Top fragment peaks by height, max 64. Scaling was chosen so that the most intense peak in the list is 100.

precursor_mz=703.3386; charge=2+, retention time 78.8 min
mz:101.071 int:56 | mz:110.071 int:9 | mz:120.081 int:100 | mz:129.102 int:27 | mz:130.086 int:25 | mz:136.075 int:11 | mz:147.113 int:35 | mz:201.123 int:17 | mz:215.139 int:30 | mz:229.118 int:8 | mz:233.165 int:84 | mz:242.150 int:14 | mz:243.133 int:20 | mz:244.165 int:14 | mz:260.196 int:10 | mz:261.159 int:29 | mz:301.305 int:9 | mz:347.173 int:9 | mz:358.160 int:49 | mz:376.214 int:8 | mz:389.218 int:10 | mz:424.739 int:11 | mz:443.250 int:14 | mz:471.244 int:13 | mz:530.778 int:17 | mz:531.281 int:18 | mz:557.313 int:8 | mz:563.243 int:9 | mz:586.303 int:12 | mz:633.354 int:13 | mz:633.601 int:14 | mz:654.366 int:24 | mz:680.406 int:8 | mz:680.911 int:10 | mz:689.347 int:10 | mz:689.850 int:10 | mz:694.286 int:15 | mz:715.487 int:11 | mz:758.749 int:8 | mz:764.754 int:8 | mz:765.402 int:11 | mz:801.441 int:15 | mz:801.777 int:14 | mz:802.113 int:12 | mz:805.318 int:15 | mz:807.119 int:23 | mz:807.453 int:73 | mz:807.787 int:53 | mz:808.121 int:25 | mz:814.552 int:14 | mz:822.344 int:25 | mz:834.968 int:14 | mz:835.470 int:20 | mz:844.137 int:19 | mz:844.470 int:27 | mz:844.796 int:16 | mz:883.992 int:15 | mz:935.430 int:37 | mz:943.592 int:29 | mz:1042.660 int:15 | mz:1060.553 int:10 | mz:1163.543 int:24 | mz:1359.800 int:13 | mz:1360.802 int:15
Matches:
  LEDIIQMTDCPK | 99%
Mods: none
Monoisotopic mass: 1404.6629 Da
Precursor mass error: -0.2 ppm
Matched intensity: 31%
Cleavages seen: 9 of 11
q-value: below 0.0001
Source protein: Ras-specific guanine nucleotide-releasing factor 2 (Rasgrf2, P70392)
Protein positions: 935-946
Marked peaks: 101.071 immonium Q, 129.102 y1-H2O, 130.086 y1-NH3, 147.113 y1, 215.139 a2, 243.133 b2, 244.165 y2, 347.173 y3, 358.160 b3, 443.250 a4, 471.244 b4, 563.243 y5, 694.286 y6, 805.318 y7-NH3, 822.344 y7, 935.430 y8, 1163.543 y10
Another precursor seems to contribute: FLQPGSQRKPPPDGPYVEVVRTVLK/4 at m/z 702.64, with 260.196 y2, 261.159 b2, 389.218 b3, 814.552 y7, 943.592 y8, 1042.660 y9, 1359.800 y12

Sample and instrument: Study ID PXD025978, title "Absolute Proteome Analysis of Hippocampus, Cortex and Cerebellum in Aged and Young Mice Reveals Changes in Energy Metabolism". Origin (species): Mus musculus. Sample conditions: strain: C57BL/10J; extract: SDS lysate, MED FASP LysC and trypsin digest. Proteins were subjected to digestion with trypsin. Fragment spectra were generated by HCD and measured on Q Exactive HF.